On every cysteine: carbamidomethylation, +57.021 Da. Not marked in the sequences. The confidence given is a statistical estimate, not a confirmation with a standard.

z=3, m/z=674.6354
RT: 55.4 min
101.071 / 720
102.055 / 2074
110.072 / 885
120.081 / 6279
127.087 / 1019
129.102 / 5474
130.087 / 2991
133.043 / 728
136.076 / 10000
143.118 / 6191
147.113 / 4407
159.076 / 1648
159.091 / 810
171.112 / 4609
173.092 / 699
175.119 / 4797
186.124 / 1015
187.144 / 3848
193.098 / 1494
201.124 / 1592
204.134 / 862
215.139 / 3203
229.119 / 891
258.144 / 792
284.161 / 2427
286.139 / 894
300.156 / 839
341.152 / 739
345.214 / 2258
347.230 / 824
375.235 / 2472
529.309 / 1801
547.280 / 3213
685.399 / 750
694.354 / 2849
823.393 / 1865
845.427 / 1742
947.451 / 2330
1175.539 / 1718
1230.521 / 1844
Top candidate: VAEFCGKDEYEFGDLSR (prob. 99%)
Mods: only the fixed ones | Mass error: +0.4 ppm | Matched intensity: 55% | Bond coverage: 8 of 16 | Protein: Uncharacterized protein (PTTT1_LOCUS39755, A0A8J9X7Y4) | Taxon: Phaeodactylum tricornutum | Measured neutral mass: 2020.884 Da | Order not fixed by the main ion series: V1-A2, F4-K7, D8-Y10, G13-D14, L15-S16
Fragment assignments: 102.055 = immonium E, 120.081 = immonium F, 133.043 = immonium C(cam), 136.076 = immonium Y, 143.118 = a2, 171.112 = b2, 175.119 = y1, 186.124 = GK internal, 201.124 = LS internal, 229.119 = DL internal, 286.139 = GDL internal, 300.156 = b3, 375.235 = y3, 547.280 = y5, 694.354 = y6, 823.393 = y7, 1230.521 = y10

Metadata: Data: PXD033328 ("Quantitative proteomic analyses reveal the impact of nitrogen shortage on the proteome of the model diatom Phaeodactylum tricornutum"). In terms of species, the sample is from Phaeodactylum tricornutum. Sample details: strain: Pt1 CCMP2561; material: cells; time: 7 days. Protease for the digest: trypsin. Instrument = Q Exactive HF; fragmentation = HCD.